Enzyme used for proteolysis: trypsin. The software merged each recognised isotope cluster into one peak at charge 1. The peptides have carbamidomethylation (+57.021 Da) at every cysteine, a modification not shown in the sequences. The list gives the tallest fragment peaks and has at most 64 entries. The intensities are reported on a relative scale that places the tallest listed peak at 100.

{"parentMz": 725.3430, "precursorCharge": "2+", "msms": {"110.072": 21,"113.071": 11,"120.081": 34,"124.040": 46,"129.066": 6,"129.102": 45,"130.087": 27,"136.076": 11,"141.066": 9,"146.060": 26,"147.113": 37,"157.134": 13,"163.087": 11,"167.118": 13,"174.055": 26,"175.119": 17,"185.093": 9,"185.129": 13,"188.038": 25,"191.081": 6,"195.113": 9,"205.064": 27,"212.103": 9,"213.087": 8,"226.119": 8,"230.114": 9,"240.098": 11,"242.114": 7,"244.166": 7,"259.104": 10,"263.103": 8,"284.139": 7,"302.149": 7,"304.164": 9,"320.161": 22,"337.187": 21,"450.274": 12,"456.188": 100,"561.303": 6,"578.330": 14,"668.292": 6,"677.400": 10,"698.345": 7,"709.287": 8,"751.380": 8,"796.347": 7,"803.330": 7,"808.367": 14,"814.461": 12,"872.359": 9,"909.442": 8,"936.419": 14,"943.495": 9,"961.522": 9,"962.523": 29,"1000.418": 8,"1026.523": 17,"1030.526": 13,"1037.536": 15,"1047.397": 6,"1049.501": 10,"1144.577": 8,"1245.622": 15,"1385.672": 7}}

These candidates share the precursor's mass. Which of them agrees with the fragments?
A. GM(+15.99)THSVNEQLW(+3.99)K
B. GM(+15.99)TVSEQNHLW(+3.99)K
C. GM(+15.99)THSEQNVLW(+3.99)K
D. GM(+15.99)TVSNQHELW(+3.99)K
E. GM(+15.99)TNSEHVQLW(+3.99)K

Selected: E, GM(+15.99)TNSEHVQLW(+3.99)K. Matched b and y ions: 9 for A, 7 for B, 7 for C, 7 for D and 13 for E.

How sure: strong
Annotation: {"147.113": "y1 +K", "337.187": "y2 +W(+3.99)", "450.274": "y3 +L", "578.330": "y4 +Q", "677.400": "y5 +V", "814.461": "y6 +H", "943.495": "y7 +E", "1030.526": "y8 +S", "1144.577": "y9 +N", "1245.622": "y10 +T", "205.064": "b2 +GM(+15.99)", "872.359": "b8", "1000.418": "b9 +Q", "129.102": "y1-H2O", "130.087": "y1-NH3", "320.161": "y2-NH3", "561.303": "y4-NH3", "141.066": "b2-CH4SO", "242.114": "b3-CH4SO", "709.287": "b7-CH4SO", "936.419": "b9-CH4SO", "1049.501": "b10-CH4SO", "110.072": "immonium H"}